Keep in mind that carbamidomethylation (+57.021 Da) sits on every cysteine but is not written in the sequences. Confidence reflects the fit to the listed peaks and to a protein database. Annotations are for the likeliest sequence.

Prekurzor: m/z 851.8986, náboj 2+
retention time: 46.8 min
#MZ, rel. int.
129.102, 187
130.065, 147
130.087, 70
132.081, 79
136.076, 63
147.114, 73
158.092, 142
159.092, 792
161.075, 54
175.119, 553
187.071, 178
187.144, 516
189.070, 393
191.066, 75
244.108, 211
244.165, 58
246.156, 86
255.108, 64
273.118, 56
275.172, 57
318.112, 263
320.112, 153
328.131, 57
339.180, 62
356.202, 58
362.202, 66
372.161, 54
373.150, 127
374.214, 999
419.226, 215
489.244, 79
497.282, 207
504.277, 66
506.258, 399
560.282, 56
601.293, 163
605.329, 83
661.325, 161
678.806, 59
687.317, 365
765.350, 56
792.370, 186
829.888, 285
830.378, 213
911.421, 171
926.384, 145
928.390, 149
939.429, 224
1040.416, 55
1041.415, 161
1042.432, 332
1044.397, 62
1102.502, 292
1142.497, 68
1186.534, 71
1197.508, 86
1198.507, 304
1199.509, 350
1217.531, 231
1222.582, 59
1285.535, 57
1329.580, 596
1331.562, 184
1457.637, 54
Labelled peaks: y1 (175.12), y2 (246.16), y3 (374.21), y4 (489.24), y5 (560.28), y6 (661.33), y7 (792.37), y8 (939.43), y9 (1102.50), y10 (1217.53), y11++ (687.32), b5 (601.29), b7 (911.42), b11 (1329.58), b12 (1457.64), y1-NH3 (158.09), y3-H2O (356.20), y10-H2O (1199.51), y11-NH3++ (678.81), b10-NH3 (1197.51), a2 (187.14), internal AD (187.07), Imm-Y (136.08)
Interpretation: TLDRDYFMTADQAR
Confidence in the match: 99%
Modifications: none
Elemental formula: C72H111N21O25S
Bond coverage: 11 of 13
Residues the ladder does not order: T1-D3
Likely interfering peptide: MGEWGVDCCVSGSQK [z=2] - y1 (147.11), b2 (189.07), y2 (275.17), b3 (318.11), y3 (362.20), y4 (419.23), y5 (506.26), y6 (605.33), y9 (1040.42)

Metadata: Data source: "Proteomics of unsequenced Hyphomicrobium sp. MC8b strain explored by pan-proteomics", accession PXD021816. The sample originates from Hyphomicrobium sp. MC8b. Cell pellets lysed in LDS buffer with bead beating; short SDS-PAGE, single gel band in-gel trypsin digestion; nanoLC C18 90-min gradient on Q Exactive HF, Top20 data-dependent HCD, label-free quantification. Sample conditions: strain: MC8b; material: cells; medium: mineral minimal medium; time: exponential phase; genome: PRJEB40967. The proteins were cleaved with trypsin. What were the spectra measured on? Q Exactive HF.